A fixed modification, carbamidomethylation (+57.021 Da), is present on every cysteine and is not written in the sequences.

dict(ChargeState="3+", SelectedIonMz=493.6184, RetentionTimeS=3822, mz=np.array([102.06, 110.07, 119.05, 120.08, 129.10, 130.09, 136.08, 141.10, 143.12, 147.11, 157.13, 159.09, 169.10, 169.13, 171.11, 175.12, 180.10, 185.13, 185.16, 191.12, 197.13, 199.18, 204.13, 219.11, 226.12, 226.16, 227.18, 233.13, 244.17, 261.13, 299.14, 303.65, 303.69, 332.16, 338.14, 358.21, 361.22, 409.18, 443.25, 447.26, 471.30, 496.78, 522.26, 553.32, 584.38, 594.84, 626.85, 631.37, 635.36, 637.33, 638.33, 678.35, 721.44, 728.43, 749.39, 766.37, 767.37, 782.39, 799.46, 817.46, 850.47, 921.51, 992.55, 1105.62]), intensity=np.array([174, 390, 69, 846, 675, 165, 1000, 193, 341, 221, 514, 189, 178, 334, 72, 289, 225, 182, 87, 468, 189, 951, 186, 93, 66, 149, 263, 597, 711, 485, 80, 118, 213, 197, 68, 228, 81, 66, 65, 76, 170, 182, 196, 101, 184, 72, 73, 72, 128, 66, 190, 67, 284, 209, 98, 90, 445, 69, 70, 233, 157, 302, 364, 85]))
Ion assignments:
y1 +K 147.11
y2 +P 244.17
y3 +N 358.21
y4 +L 471.30
y5 +I 584.38
y6 +H 721.44
y6(2+) 361.22
y7 +E 850.47
y8 +A 921.51
y9 +A 992.55
y9(2+) 496.78
y10 +L 1105.62
y10(2+) 553.32
y11(2+) +M(ox) 626.85
b2 +LL 227.18
y1-H2O 129.10
y1-NH3 130.09
y2-H2O 226.16
y11-CH4SO(2+) 594.84
a2 199.18
internal-M(ox)LA 332.16
internal-AEH 338.14
internal-AAEH 409.18
immonium E 102.06
immonium H 110.07
Top hit: LLM(ox)LAAEHILNPK 99%
Molecular formula: C67H115N17O18S; Calculated monoisotopic mass: 1477.8327 Da; Precursor error: +0.5 ppm; Backbone bonds with an ion: 11 of 12; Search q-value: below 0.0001; From protein: DNA-directed RNA polymerase subunit beta' (rpoC, Q8DS47); Position in protein: 472-484; Residues whose order the peaks leave open: none

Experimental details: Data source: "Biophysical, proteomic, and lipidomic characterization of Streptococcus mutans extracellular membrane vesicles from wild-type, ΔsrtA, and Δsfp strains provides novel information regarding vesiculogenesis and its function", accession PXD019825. organism=Streptococcus mutans serotype C. The sample: material: cytoplasmic membrane; medium: Terleckyj defined medium; genotype: wild type. For digestion, trypsin was used. Measurements were performed with Q Exactive HF as the instrument.